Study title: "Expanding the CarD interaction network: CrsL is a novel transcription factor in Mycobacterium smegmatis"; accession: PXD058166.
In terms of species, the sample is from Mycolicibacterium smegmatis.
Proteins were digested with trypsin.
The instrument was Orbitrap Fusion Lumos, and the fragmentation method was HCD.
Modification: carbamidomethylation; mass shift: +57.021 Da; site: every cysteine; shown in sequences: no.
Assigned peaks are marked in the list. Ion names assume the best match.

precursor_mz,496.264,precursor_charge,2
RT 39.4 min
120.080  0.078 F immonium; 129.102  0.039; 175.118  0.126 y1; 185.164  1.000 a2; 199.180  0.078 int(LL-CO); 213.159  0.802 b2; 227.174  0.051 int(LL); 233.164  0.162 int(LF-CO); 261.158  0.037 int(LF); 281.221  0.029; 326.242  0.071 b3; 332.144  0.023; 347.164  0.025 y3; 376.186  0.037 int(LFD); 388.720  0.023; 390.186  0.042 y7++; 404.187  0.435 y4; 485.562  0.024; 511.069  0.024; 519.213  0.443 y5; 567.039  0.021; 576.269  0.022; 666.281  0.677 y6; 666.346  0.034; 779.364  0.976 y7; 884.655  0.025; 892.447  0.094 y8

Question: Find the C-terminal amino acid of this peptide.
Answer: R, arginine.

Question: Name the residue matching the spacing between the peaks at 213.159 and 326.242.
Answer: Taking the difference yields 113.083, in agreement with leucine or isoleucine (L/I), residue mass 113.084.

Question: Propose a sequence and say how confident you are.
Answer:
1. VLLFDGGDR: almost certain, 99%

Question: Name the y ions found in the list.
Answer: y1, y3, y4, y5, y6, y7 and y8.